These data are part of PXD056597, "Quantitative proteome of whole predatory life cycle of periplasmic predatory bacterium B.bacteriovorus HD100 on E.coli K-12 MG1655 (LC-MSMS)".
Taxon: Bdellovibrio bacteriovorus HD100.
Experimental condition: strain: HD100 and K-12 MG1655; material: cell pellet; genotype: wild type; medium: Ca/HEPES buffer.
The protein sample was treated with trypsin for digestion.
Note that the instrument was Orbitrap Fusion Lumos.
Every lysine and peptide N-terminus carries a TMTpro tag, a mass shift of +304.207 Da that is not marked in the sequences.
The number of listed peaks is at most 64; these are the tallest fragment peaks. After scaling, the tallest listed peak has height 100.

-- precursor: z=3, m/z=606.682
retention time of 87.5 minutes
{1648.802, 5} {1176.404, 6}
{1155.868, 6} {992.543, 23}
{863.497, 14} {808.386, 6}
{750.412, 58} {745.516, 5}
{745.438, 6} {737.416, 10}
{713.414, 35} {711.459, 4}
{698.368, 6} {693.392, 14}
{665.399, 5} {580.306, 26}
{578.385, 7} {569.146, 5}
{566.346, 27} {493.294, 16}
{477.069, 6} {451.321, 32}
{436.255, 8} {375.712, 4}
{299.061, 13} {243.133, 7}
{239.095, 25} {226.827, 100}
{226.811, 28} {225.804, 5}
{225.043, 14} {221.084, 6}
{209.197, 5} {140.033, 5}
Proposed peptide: MGSIGLEIFDK
Posterior probability: 0.99
Mods: only the fixed ones
Elemental formula: C70[13C]14H138N14[15N]4O23S
Calculated mass: 1817.0254 Da
Intensity explained: 46%
Backbone bonds with an ion: 9 of 10
Protein's organism: Bdellovibrio bacteriovorus
Measured neutral mass: 1817.024 Da
Order not fixed by the main ion series: G2-S3
Fragment assignments:
m/z 243.13: LE internal
m/z 436.26: b1
m/z 451.32: y1
m/z 566.35: y2
m/z 580.31: b3
m/z 665.40: a4
m/z 693.39: b4
m/z 713.41: y3
m/z 750.41: b5
m/z 863.50: b6
m/z 992.54: b7